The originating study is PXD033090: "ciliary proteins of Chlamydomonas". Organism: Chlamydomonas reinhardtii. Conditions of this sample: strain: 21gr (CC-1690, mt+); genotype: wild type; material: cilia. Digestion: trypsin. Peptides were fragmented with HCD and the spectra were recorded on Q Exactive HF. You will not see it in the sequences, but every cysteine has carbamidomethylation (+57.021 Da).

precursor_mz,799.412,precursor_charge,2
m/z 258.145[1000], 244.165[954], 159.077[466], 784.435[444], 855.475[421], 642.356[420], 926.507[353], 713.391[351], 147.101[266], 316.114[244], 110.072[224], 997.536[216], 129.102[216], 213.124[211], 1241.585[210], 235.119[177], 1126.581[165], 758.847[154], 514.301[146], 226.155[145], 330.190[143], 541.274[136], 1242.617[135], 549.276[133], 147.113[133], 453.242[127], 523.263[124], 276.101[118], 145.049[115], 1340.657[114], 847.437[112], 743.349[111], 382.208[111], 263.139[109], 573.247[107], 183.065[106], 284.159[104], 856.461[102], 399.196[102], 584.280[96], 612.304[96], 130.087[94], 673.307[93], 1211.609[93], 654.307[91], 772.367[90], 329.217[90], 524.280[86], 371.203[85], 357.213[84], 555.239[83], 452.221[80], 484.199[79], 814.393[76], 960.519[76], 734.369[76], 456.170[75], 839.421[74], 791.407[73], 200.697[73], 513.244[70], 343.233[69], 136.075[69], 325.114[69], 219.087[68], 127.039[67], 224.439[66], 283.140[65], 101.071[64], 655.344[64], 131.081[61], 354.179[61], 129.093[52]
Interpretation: SAVVDEAAAAAGAGGGVPK (0.99)
PTMs: none | Chemical formula: C67H112N20O25 | Monoisotopic mass: 1596.8107 Da | Cleavages seen: 14 of 18 | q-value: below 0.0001 | Protein's organism: Chlamydomonas reinhardtii | Neutral mass: 1596.809 Da | Residues whose order the peaks leave open: S1-A2, G12-A13
Annotated peaks:
- 129.102: y1-H2O+
- 130.087: y1-NH3+
- 131.081: a2+
- 147.113: y1+
- 159.077: b2+
- 226.155: y2-H2O+
- 244.165: y2+
- 258.145: b3+
- 316.114: internal DEA
- 329.217: a4+
- 343.233: y3+
- 357.213: b4+
- 514.301: y6+
- 612.304: y15-H2O++
- 642.356: y8+
- 654.307: b7-H2O+
- 713.391: y9+
- 743.349: b8+
- 784.435: y10+
- 814.393: b9+
- 855.475: y11+
- 926.507: y12+
- 997.536: y13+
- 1126.581: y14+
- 1340.657: y16+